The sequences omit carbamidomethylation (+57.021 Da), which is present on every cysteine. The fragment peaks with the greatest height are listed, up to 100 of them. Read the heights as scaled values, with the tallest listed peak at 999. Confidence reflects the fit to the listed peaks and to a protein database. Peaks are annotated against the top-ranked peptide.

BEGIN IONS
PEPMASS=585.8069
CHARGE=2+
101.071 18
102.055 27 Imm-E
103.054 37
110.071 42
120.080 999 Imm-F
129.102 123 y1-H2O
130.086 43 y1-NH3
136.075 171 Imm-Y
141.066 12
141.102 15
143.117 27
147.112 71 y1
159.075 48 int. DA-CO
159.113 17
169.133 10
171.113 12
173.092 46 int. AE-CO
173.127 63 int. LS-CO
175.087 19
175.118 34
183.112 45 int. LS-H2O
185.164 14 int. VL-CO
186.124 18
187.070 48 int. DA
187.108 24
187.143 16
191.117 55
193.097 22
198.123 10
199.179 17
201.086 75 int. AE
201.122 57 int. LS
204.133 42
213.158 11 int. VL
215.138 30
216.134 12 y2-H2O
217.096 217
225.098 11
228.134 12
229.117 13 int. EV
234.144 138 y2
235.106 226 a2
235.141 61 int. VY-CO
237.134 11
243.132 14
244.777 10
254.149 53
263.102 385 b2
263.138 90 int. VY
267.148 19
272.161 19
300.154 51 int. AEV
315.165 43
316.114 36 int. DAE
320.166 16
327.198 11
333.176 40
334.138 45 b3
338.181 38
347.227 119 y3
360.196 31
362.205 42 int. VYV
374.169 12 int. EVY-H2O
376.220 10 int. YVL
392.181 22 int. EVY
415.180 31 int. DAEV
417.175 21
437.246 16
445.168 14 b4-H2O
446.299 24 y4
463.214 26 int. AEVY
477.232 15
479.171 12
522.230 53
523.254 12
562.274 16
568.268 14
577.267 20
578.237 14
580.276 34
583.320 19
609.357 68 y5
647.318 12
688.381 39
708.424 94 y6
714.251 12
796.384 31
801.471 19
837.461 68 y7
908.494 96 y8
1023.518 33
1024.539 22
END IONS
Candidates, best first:
* FDAEVYVLSK 99%
PTMs: none; Monoisotopic mass: 1169.5968 Da; Precursor error: +2.1 ppm; Backbone bonds with an ion: 8 of 9; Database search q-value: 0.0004; Observed mass: 1169.599 Da; Residues the ladder does not order: F1-D2

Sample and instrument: The enzyme used for digestion was trypsin. Analysis was carried out on Q Exactive. These are deconvoluted peaks, so an ion of higher charge, the precursor included, can appear at its 1+ m/z.